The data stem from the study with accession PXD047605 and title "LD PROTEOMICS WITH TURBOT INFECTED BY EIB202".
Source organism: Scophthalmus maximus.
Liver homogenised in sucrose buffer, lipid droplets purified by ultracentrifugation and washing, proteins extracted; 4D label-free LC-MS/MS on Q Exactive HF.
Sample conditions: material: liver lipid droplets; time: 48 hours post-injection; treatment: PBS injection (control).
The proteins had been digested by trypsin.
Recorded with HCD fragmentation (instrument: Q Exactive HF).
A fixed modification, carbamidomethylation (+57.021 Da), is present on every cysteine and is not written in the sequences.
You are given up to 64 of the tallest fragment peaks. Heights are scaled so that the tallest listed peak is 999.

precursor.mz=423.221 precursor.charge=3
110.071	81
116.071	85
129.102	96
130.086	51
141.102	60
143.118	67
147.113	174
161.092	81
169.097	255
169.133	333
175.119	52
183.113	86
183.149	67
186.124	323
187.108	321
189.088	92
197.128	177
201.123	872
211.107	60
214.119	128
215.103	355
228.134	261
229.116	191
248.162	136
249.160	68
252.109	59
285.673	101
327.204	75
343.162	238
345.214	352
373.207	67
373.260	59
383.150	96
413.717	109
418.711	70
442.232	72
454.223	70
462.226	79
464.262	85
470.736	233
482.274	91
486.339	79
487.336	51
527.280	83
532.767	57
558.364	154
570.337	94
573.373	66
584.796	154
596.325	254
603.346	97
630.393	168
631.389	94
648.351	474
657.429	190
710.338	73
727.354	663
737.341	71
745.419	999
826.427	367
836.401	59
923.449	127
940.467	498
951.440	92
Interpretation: VDINVMNHPTK [99%]
PTMs: none | Explained intensity: 51% | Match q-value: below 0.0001 | Neutral mass: 1266.641 Da | Order not shown by the fragments: none
Annotated peaks:
* 147.113 = y1
* 248.162 = y2
* 345.214 = y3
* 482.274 = y4
* 596.325 = y5
* 727.354 = y6
* 826.427 = y7
* 413.717 = y7++
* 940.467 = y8
* 470.736 = y8++
* 527.280 = y9++
* 584.796 = y10++
* 215.103 = b2
* 442.232 = b4
* 923.449 = b8
* 462.226 = b8++
* 129.102 = y1-H2O
* 130.086 = y1-NH3
* 116.071 = y2-NH3++
* 327.204 = y3-H2O
* 464.262 = y4-H2O
* 710.338 = y6-NH3
* 187.108 = a2
* 186.124 = internal NV-CO
* 214.119 = internal NV
* 228.134 = internal IN
* 252.109 = internal NH
* 343.162 = internal DIN
* 383.150 = internal MNH
* 110.071 = H immonium